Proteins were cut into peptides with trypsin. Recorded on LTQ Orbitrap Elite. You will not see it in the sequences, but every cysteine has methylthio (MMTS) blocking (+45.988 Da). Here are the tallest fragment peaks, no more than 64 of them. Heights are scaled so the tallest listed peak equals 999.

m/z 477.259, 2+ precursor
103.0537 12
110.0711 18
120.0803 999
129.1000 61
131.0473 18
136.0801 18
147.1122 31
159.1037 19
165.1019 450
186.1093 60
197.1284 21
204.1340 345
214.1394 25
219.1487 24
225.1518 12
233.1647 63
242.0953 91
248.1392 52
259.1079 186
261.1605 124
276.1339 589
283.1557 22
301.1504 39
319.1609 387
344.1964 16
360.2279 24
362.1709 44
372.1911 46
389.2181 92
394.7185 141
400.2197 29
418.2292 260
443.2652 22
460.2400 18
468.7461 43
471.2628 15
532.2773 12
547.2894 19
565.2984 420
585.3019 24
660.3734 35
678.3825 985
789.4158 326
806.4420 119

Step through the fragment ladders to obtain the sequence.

With a charge of 2+, the precursor at m/z 477.259 amounts to 952.503 Da as a neutral molecule.

Take water plus a proton (19.018) as the start and read the y series from the C-terminus:
y1 147.1122: +128.0944 = K
y2 204.1340: +57.0218 = G
y3 319.1609: +115.0269 = D
y4 418.2292: +99.0683 = V
y5 565.2984: +147.0692 = F
y6 678.3825: +113.0841 = L/I
y7 806.4420: +128.0595 = Q
Interval from the last y ion to the full peptide (MH+): 147.07 = F

b series read N-terminus first; origin at a proton (1.007):
b2 276.1339: +275.1266 = a gap that may be F + Q, or K + M(+15.99) (this step gives no order)
b3 389.2181: +113.0842 = L/I

The spectrum is assigned to FQLFVDGK, calculated mass 952.502 Da. The mass differences alone cannot distinguish L from I.

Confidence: 99%
Peaks accounted for: 120.08 -> F immonium; 147.11 -> y1; 204.13 -> y2; 233.16 -> internal LF-CO; 248.14 -> a2; 259.11 -> b2-NH3; 261.16 -> internal LF; 276.13 -> b2; 283.16 -> y5^2+; 301.15 -> y3-H2O; 319.16 -> y3; 360.23 -> internal LFV; 362.17 -> internal FVD; 372.19 -> b3-NH3; 389.22 -> b3; 394.72 -> y7-H2O^2+; 400.22 -> y4-H2O; 418.23 -> y4; 468.75 -> precursor-NH3^2+; 547.29 -> y5-H2O; 565.30 -> y5; 660.37 -> y6-H2O; 678.38 -> y6; 789.42 -> y7-NH3; 806.44 -> y7